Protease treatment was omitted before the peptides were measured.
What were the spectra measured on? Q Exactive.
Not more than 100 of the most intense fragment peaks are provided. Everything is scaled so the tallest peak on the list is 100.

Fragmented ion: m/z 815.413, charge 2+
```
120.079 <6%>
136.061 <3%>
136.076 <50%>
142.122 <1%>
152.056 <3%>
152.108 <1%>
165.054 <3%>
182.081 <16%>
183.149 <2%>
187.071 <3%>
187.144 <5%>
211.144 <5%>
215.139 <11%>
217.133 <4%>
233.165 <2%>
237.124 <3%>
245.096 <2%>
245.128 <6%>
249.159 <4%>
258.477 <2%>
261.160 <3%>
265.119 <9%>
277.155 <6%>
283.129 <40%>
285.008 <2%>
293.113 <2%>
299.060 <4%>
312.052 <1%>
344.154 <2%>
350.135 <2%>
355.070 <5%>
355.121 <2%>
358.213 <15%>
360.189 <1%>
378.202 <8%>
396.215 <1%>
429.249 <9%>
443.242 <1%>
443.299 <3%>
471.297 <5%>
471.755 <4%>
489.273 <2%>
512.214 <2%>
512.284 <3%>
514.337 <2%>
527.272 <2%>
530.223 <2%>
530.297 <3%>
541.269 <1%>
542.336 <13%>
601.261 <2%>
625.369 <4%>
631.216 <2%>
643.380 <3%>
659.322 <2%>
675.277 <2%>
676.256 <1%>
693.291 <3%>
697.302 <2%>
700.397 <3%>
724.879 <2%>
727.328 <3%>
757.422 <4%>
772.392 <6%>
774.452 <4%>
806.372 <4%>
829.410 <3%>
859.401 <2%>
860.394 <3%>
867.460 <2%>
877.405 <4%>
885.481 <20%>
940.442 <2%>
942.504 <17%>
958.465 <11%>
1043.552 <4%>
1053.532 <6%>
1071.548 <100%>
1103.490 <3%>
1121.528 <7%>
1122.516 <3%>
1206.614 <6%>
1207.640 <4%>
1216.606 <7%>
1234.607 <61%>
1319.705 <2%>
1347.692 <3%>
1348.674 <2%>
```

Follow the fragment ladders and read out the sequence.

Precursor record: m/z 815.413 | charge 2+ | neutral mass 1628.811 Da.

y ladder, starting at 19.018 for water plus a proton, read from the C-terminus:
y1 182.081: +163.063 = Y
y2 283.129: +101.048 = T
y3 396.215: +113.086 = L/I
The last y ion falls 1233.60 short of MH+, which corresponds to an unassigned stretch

The b series goes from the N-terminus, and its starting value is a proton (1.007):
b2 211.144: +210.137 = a gap that may be L/I + P (this step gives no order)
b3 358.213: +147.069 = F
b4 471.297: +113.084 = L/I
b5 542.336: +71.039 = A
b6 643.380: +101.044 = T
b7 700.397: +57.017 = G
b8 757.422: +57.025 = G
b9 885.481: +128.059 = Q
b10 942.504: +57.023 = G
b11 1071.548: +129.044 = E
b12 1234.607: +163.059 = Y
b13 1347.692: +113.085 = L/I
Spacing between the final b ion and MH+ minus water: 264.12 = a gap that may be T + Y (this step gives no order)

Result: (210.137 Da)FLATGGQGEYLTY, incomplete where a mass is shown. L = Leu or Ile.

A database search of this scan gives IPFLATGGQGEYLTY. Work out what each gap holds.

Gap 210.137 -> IP (210.137)
Peptide mass: 1628.809 Da (calculated).

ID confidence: 0.95
Labelled peaks:
imm. F 120.08
imm. Y 136.08
y1 182.08
a2 183.15
int(GE) 187.07
int(LT-CO) 187.14
b2 211.14
int(LT) 215.14
int(PF-CO) 217.13
int(FL-CO) 233.17
int(PF) 245.13
int(YL-CO) 249.16
int(FL) 261.16
y2-H2O 265.12
int(YL) 277.16
y2 283.13
int(EY) 293.11
int(TGGQ) 344.15
int(GEY) 350.14
b3 358.21
y3-H2O 378.20
y3 396.22
int(PFLA) 429.25
a4 443.30
b4 471.30
a5 514.34
int(PFLAT) 530.30
y4-H2O 541.27
b5 542.34
b6-H2O 625.37
b6 643.38
b7 700.40
y6-H2O 727.33
b8 757.42
b9 885.48
b10 942.50
a11 1043.55
b11-H2O 1053.53
b11 1071.55
a12 1206.61
b12-H2O 1216.61
b12 1234.61
a13 1319.71
b13 1347.69